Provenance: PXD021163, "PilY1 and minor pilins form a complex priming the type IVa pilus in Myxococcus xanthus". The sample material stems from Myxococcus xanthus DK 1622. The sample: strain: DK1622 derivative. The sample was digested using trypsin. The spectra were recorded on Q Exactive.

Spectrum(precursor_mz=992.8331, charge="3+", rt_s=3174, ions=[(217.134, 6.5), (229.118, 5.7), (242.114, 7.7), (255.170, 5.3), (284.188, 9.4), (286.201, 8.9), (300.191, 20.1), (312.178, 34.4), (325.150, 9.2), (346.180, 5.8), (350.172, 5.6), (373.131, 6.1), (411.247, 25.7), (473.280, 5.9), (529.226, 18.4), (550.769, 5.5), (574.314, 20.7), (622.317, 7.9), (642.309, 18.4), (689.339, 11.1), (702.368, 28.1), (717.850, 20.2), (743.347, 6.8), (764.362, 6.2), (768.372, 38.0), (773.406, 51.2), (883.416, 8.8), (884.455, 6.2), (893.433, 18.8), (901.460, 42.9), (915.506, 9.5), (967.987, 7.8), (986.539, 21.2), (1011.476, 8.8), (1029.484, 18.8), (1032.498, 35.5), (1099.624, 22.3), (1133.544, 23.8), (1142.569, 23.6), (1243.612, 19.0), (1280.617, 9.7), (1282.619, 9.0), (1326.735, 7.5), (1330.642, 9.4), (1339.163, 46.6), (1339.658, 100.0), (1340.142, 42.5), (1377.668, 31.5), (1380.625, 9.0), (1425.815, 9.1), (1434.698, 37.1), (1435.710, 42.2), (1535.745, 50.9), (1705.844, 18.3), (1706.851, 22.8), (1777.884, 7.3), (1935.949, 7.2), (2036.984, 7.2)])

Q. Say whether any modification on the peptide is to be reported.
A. No modifications to list.

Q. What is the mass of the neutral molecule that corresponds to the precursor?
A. First m/z − 1.00728, then × 3: 2975.477 Da.

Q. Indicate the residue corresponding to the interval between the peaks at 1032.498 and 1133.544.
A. Measured gap 101.046 versus residue mass 101.048: a match to threonine (T).

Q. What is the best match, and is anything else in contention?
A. SLVPGSTGELTGTAGITGPFTMQAQYVHR, 99%

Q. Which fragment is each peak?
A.
242.114  internal-PGS
300.191  b3
312.178  y2
411.247  y3
529.226  internal-PGSTGE
574.314  y4
689.339  y11 2+
702.368  y5
717.850  y12 2+
768.372  y13 2+
773.406  y6
901.460  y7
967.987  y18 2+
1032.498  y8
1133.544  y9
1280.617  y10
1330.642  y26-NH3 2+
1339.163  y26 2+
1339.658  y26 2+ isotope
1377.668  y11
1434.698  y12
1435.710  y12 isotope
1535.745  y13
1705.844  y15
1706.851  y15 isotope

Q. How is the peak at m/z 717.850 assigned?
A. At m/z 717.850 the ion is y12 2+, which denotes the last 12 residues (GPFTMQAQYVHR), charge 2+.